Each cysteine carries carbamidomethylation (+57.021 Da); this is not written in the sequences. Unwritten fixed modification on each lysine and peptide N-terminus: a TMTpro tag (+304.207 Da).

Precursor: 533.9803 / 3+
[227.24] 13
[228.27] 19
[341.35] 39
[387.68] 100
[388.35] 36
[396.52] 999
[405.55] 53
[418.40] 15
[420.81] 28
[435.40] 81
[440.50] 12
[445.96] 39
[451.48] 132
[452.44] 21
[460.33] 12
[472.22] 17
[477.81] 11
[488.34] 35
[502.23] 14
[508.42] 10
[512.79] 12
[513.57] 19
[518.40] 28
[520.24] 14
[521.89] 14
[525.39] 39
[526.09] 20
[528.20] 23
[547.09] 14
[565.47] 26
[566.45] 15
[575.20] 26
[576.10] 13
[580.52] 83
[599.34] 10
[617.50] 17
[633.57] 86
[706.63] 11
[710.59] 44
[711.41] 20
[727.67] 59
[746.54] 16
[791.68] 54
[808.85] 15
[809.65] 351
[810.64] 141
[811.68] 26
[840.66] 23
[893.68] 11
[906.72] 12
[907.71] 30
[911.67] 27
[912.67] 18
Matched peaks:
* 451.48 = y1 +K
* 565.47 = y2 +N
* 396.52 = y4(2+) +PE
* 445.96 = y5(2+) +V
* 710.59 = b3 +ELY
* 809.65 = b4 +V
* 405.55 = b4(2+)
* 906.72 = b5 +P
* 387.68 = y4-H2O(2+) or y4-NH3(2+)
* 452.44 = y1 isotope
* 711.41 = b3 isotope
* 810.64 = b4 isotope
Candidate: ELYVPENK (very high)
Monoisotopic mass: 1598.9165 Da
Bond coverage: 5 of 7
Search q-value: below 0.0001
Organism: Homo sapiens
Neutral mass: 1598.919 Da
Residues the ladder does not order: E1-Y3

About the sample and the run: The sample analysed here came from Homo sapiens. Experimental condition: strain: Ramos; material: cells. Digestion of the proteins employed trypsin. Fragmentation by CID. The fragment scans are low resolution (about ±0.5 m/z).